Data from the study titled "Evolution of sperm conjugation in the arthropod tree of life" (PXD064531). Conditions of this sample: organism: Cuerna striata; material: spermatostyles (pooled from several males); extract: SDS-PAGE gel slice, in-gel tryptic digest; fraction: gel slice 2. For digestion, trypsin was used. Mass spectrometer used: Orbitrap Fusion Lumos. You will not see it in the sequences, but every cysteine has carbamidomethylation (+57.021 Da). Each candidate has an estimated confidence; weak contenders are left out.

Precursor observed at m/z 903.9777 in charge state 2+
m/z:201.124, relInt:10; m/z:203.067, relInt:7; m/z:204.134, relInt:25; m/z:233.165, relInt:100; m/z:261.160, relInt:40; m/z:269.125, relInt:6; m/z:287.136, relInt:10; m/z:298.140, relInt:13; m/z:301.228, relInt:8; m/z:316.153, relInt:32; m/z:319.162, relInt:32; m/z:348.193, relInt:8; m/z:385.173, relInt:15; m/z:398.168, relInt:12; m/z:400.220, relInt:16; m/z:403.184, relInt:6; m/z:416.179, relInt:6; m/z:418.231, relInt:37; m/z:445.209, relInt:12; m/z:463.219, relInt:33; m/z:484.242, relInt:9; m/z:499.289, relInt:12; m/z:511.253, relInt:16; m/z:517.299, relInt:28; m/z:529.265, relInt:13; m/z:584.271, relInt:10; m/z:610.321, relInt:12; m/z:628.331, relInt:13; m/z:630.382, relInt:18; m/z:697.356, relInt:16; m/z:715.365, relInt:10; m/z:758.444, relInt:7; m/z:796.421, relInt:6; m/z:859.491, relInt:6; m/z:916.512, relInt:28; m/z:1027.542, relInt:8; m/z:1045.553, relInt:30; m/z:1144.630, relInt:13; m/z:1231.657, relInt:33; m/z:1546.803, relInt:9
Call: FISDISVEGTQLVVDGK, probability 99%
Mods: none
Elemental formula: C80H131N19O28
Theoretical neutral mass: 1805.9411 Da
From protein: Glyceraldehyde 3-phosphate dehydrogenase NAD(P) binding domain-containing protein (g.25440, A0A1B6EKT3)
Fragment matches: {"201.124": "internal IS", "203.067": "internal SD", "204.134": "y2", "233.165": "a2", "261.160": "b2", "269.125": "internal GTQ-H2O", "287.136": "internal GTQ", "298.140": "internal ISD-H2O", "316.153": "internal ISD", "319.162": "y3", "348.193": "b3", "400.220": "y4-H2O", "403.184": "internal SDIS", "416.179": "internal EGTQ", "418.231": "y4", "445.209": "b4-H2O", "463.219": "b4", "499.289": "y5-H2O", "517.299": "y5", "630.382": "y6", "758.444": "y7", "859.491": "y8", "916.512": "y9", "1027.542": "y10-H2O", "1045.553": "y10", "1144.630": "y11", "1231.657": "y12", "1546.803": "y15"}